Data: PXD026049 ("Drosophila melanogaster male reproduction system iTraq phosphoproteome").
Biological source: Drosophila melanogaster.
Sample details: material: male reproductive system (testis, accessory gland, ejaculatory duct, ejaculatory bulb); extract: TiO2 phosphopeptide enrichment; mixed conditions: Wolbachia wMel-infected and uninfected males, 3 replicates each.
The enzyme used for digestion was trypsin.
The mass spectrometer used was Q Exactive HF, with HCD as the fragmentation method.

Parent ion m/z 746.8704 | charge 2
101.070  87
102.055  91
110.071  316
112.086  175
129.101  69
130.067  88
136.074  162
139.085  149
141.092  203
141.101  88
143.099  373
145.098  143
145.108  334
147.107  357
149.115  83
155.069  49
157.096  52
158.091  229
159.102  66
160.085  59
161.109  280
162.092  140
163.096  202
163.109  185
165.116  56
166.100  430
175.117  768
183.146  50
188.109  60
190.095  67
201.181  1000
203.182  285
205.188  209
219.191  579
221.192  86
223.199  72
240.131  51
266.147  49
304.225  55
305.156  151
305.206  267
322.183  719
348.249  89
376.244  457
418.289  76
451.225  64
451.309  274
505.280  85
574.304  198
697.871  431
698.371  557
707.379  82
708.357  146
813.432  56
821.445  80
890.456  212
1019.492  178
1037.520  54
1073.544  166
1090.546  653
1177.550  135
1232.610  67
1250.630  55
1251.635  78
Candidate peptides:
1) (itraq8)-AES(ph)IGSLEFR [99%]
Modifications: an iTRAQ 8-plex tag on the N-terminus and phosphorylation on S3
Backbone bonds with an ion: 7 of 9
Source protein: AT02057p (Sgip1, Q6AWD5)
Organism: Drosophila melanogaster
Observed mass: 1491.726 Da
Order not shown by the fragments: G5-L7
Explained peaks:
175.117: y1+
322.183: y2+
451.225: y3+
708.357: y6+
821.445: y7+
376.244: b1+
505.280: b2+
158.091: y1-NH3+
305.156: y2-NH3+
890.456: y8-H3PO4+
1019.492: y9-H3PO4+
574.304: b3-H3PO4+
348.249: a1+
697.871: precursor-H3PO4++
102.055: Imm-E
112.086: Imm-R-NH3
305.206: cleaved tag
698.371: precursor-H3PO4++ 13C